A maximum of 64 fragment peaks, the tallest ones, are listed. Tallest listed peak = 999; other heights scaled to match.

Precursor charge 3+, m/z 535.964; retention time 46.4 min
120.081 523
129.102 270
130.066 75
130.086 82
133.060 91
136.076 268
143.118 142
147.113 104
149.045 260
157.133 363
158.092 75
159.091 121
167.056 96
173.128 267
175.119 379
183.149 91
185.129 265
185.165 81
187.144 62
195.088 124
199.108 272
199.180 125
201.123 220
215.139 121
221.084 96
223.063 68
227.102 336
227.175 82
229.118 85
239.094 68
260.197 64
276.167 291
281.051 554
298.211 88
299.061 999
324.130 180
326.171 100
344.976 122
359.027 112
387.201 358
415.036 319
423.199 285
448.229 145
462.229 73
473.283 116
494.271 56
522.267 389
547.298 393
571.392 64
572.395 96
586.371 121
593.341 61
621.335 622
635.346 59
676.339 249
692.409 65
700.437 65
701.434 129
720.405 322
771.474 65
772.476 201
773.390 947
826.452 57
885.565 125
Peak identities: y1 +R = 175.119; y3 +SW = 448.229; y4 +V = 547.298; y5 +E = 676.339; y6 +P = 773.390; y6^2+ = 387.201; b2 +GH = 195.088; b3 +E = 324.130; b4 +V = 423.199; b5 +V = 522.267; b6 +V = 621.335; b7 +V = 720.405; y1-NH3 = 158.092; a5 = 494.271; a6 = 593.341; a7 = 692.409; int(PEV) = 326.171; imm. W = 159.091
Proposed peptide: GHEVVVVIPEVSWR
Chance of being right: 99%
Mods: none | Elemental formula: C74H116N20O20 | Calculated monoisotopic mass: 1604.8675 Da | Explained intensity: 37% | Bond coverage: 11 of 13 | Source protein: UDP-glucuronosyltransferase (Ugt1a10, E9PXN7) | Residues whose order the peaks leave open: G1-H2, S12-W13
Probable co-eluting peptide: ALLAEGIILR (2+, m/z 534.84): b2 = 185.129; b3 = 298.211; y5 = 571.392; y6 = 700.437; y7 = 771.474

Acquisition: Biological source: Mus musculus. The study examines how loss of complex I subunit NDUFS4, in a mouse model of Leigh syndrome, affects complex I structure, assembly and function. This dataset gives label-free relative quantification of proteins in kidney mitochondrial membranes from wild-type and ndufs4 knockout littermates, with repeated injections of one sample per genotype. Conditions of this sample: material: kidney mitochondrial membranes; genotype: Ndufs4 knockout (-/-); health: Leigh syndrome model; time: age 4-5 weeks. The proteins had been digested by trypsin. Run on Q Exactive HF, fragmented with HCD.